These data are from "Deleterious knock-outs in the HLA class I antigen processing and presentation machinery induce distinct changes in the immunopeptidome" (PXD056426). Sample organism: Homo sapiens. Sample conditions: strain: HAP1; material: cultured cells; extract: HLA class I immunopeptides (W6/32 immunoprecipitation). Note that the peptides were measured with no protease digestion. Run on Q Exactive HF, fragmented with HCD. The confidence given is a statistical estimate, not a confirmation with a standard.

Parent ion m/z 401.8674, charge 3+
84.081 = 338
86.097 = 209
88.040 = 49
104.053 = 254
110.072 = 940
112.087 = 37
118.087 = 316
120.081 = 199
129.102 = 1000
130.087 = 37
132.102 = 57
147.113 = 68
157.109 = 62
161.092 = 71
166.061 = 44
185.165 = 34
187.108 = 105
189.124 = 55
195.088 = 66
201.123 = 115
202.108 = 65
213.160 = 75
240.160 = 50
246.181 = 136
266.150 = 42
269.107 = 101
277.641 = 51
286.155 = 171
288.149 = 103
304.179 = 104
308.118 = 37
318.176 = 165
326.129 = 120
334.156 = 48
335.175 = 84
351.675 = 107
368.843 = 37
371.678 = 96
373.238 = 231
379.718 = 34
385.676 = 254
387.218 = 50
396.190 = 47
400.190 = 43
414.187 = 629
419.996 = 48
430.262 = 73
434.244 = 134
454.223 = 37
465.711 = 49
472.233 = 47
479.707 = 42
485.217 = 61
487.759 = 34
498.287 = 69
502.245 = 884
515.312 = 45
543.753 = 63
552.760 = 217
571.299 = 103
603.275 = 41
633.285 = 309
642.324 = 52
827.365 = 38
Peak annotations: 118.087 is y1, 246.181 is y2, 434.244 is y4, 571.299 is y5, 286.155 is y5(2+), 351.675 is y6(2+), 288.149 is b2, 387.218 is b3, 502.245 is b4, 633.285 is b5, 385.676 is b6(2+), 827.365 is b7, 414.187 is b7(2+), 479.707 is b8(2+), 543.753 is b9(2+), 277.641 is y5-NH3(2+), 485.217 is b4-NH3, 396.190 is parent-NH3(3+), 195.088 is internal-HG, 269.107 is internal-MH, 326.129 is internal-MHG, 454.223 is internal-HGMK, 84.081 is imm(K-NH3), 88.040 is imm(D), 104.053 is imm(M), 110.072 is imm(H), 112.087 is imm(R-NH3)
Leading candidate: RMVDMHGMKV
Est. probability: 0.99
Runners-up: none found
PTMs: none | Theoretical neutral mass: 1202.5722 Da | Precursor mass error: +6.7 ppm | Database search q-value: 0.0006 | Species: Homo sapiens | Precursor neutral mass: 1202.580 Da | Residues whose order the peaks leave open: R1-M2